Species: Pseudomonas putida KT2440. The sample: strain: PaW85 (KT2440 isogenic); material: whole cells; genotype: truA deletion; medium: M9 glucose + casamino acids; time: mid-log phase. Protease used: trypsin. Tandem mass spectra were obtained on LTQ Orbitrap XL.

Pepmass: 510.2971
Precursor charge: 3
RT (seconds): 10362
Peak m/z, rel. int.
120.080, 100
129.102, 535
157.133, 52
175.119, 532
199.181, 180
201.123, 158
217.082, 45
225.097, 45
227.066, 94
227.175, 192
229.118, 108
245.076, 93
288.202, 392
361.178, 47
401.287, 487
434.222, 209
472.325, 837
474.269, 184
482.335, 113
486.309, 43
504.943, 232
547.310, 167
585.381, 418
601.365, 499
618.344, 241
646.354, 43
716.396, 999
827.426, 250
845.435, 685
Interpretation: MKLLVVEDEALLR
Estimated probability: 98%
Alternative assignments: -
Modified residues: none; Formula: C68H121N17O20S; Theoretical neutral mass: 1527.8695 Da; Intensity explained: 75%; Bond coverage: 9 of 12; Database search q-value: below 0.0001; Protein's organism: Pseudomonas putida; Observed mass: 1527.869 Da; Residues whose order the peaks leave open: M1-L4
Identified fragments:
ion	m/z
y6	716.396
y4	472.325
y7	845.435
y1	175.119
y5	601.365
y3	401.287
b5	585.381
y2	288.202
y7-18	827.426
int. LL	227.175
int. LL-28	199.181
int. VE-28	201.123
int. VE	229.118
int. ED-18	227.066
int. ED	245.076
int. ED-28	217.082
b4	486.309